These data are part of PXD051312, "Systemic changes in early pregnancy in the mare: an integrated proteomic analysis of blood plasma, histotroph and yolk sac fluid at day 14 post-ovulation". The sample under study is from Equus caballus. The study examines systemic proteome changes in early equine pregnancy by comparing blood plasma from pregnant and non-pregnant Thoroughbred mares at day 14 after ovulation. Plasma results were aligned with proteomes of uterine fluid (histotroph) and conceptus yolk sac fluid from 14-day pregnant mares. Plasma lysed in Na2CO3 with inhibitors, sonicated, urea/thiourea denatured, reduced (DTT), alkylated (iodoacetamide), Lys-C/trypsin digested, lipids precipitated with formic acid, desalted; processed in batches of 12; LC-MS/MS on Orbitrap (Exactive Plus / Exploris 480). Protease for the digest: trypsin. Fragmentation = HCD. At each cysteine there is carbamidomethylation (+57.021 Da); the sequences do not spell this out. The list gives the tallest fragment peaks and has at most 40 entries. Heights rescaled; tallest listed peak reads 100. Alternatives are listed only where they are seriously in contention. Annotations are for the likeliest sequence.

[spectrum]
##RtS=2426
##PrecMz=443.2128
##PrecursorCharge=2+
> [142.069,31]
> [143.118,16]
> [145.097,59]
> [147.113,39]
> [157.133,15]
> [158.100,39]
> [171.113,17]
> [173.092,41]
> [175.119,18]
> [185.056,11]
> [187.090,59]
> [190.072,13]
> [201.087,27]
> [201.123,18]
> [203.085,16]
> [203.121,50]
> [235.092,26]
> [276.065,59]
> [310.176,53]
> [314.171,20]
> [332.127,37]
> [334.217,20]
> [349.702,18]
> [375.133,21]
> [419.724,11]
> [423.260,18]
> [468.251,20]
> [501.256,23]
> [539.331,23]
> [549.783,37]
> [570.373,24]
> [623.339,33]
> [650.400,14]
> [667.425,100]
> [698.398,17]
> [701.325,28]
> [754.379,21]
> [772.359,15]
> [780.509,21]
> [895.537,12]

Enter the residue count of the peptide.
7 amino acid residues.

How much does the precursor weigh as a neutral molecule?
884.411 Da, which is the difference m/z − 1.00728 multiplied by 2.

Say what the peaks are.
y1	147.113
y2	310.176
y3	423.260
y5	623.339
y6	754.379
a2	235.092

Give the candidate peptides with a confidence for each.
#1 MMAEIYK - 99%
Apparently also in the isolation window: TAVCDIPPRGLK (3+), giving b2 173.092, y5 570.373, y6 667.425, y7 780.509, y8 895.537